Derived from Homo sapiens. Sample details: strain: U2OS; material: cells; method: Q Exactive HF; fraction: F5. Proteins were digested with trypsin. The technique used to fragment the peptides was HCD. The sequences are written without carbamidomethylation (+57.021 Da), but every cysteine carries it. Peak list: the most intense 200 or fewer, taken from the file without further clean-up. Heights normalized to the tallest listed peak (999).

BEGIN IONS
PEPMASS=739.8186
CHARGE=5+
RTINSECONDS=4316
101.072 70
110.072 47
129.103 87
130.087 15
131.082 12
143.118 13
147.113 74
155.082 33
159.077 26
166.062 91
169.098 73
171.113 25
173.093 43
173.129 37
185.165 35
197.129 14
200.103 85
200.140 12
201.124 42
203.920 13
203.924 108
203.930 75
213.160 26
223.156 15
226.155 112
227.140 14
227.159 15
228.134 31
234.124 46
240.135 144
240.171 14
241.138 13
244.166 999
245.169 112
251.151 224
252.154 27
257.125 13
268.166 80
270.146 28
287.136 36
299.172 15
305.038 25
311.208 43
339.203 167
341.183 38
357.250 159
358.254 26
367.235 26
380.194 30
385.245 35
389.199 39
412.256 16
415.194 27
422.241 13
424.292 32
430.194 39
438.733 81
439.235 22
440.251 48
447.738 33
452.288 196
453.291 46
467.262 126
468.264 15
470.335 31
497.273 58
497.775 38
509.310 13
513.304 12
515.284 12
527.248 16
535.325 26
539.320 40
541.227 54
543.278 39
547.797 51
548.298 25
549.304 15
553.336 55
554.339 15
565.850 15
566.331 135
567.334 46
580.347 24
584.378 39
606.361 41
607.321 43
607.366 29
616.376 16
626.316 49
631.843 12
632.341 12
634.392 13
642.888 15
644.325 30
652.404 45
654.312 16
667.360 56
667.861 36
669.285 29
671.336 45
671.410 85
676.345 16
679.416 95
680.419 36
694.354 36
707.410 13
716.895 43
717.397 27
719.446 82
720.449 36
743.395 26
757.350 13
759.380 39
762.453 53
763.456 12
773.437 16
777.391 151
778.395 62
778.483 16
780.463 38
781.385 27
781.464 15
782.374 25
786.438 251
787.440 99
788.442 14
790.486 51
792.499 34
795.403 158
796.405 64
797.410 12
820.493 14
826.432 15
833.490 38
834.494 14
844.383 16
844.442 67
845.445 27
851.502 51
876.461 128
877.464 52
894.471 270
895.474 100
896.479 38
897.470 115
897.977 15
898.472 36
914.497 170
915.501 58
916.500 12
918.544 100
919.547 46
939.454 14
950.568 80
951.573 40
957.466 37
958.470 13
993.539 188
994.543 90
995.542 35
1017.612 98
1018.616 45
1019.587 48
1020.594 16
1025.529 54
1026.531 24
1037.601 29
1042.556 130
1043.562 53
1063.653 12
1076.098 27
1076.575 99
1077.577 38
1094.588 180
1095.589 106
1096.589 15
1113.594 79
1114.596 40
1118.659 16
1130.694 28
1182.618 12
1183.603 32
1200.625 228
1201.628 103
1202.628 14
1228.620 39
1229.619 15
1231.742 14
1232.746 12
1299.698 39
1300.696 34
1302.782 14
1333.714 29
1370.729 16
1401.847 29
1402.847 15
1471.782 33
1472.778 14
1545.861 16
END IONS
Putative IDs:
1. IHPSTASTVVTPAAVLPGLAQVITAVSAQQN[+0.9840]SNLIPK 98%
Elemental formula: C164H276N44O52
Monoisotopic mass: 3694.0305 Da
Intensity explained: 74%
From protein: Zinc fingers and homeoboxes protein 1 (ZHX1, Q9UKY1)
Residues: 242-278
Species: Homo sapiens
Precursor neutral mass: 3694.057 Da
Order not fixed by the main ion series: I1-H2, P3-A6, P12-A13, P17-I23
Peak labels: 101.072 is immonium Q, 110.072 is immonium H, 129.103 is y1-H2O, 130.087 is y1-NH3, 131.082 is internal AS-CO, 143.118 is internal AV-CO, 147.113 is y1, 155.082 is internal PG, 159.077 is internal AS, 169.098 is internal PA, 171.113 is internal AV, 173.093 is internal TA, 173.129 is internal TV-CO, 185.165 is internal VL-CO, 200.103 is internal AQ, 200.140 is internal QV-CO, 201.124 is internal TV, 213.160 is internal VL, 223.156 is a2, 226.155 is y2-H2O, 227.140 is y2-NH3, 227.159 is y2-H2O isotope, 228.134 is internal QV, 240.135 is internal PAA, 241.138 is internal PAA isotope, 244.166 is y2, 245.169 is y2 isotope, 251.151 is b2, 252.154 is b2 isotope, 257.125 is internal QQ, 268.166 is internal LPG, 270.146 is internal TPA, 287.136 is internal SAQ, 299.172 is internal AQV, 339.203 is internal PAAV, 341.183 is internal TPAA, 357.250 is y3, 358.254 is y3 isotope, 367.235 is internal VLPG, 385.245 is internal VITA, 389.199 is b8-H2O(2+), 412.256 is internal LAQV, 415.194 is internal SAQQ, 430.194 is internal N[+0.9840]SNL, 438.733 is b9-H2O(2+), 439.235 is b9-H2O(2+) isotope, 447.738 is b9(2+), 452.288 is internal PAAVL, 453.291 is internal PAAVL isotope, 467.262 is internal PGLAQ, 468.264 is internal PGLAQ isotope, 470.335 is y4, 497.273 is b10(2+), 497.775 is b10(2+) isotope, 547.797 is b11(2+), 548.298 is b11(2+) isotope, 566.331 is internal PGLAQV, 567.334 is internal PGLAQV isotope, 584.378 is y5, 607.321 is b6, 631.843 is b13(2+), 632.341 is b13(2+) isotope, 667.360 is b14(2+), 667.861 is b14(2+) isotope, 671.410 is y6, 676.345 is b7-H2O, 694.354 is b7, 716.895 is b15(2+), 717.397 is b15(2+) isotope, 773.437 is b16(2+), 777.391 is b8-H2O, 778.395 is b8-H2O isotope, 786.438 is y7, 787.440 is y7 isotope, 788.442 is y7 2nd isotope, 795.403 is b8, 796.405 is b8 isotope, 797.410 is b8 2nd isotope, 876.461 is b9-H2O, 877.464 is b9-H2O isotope, 894.471 is b9, 895.474 is b9 isotope, 896.479 is b9 2nd isotope, 897.470 is y8-NH3, 898.472 is y8-NH3 isotope, 914.497 is y8, 915.501 is y8 isotope, 916.500 is y8 2nd isotope, 993.539 is b10, 994.543 is b10 isotope, 995.542 is b10 2nd isotope, 1025.529 is y9-NH3, 1026.531 is y9-NH3 isotope, 1042.556 is y9, 1043.562 is y9 isotope, 1076.575 is b11-H2O, 1077.577 is b11-H2O isotope, 1094.588 is b11, 1095.589 is b11 isotope, 1096.589 is b11 2nd isotope, 1113.594 is y10, 1114.596 is y10 isotope, 1182.618 is y11-H2O, 1183.603 is y11-NH3, 1200.625 is y11, 1201.628 is y11 isotope, 1202.628 is y11 2nd isotope, 1299.698 is y12, 1300.696 is y12 isotope, 1333.714 is b14, 1370.729 is y13, 1471.782 is y14, 1472.778 is y14 isotope, 1545.861 is b16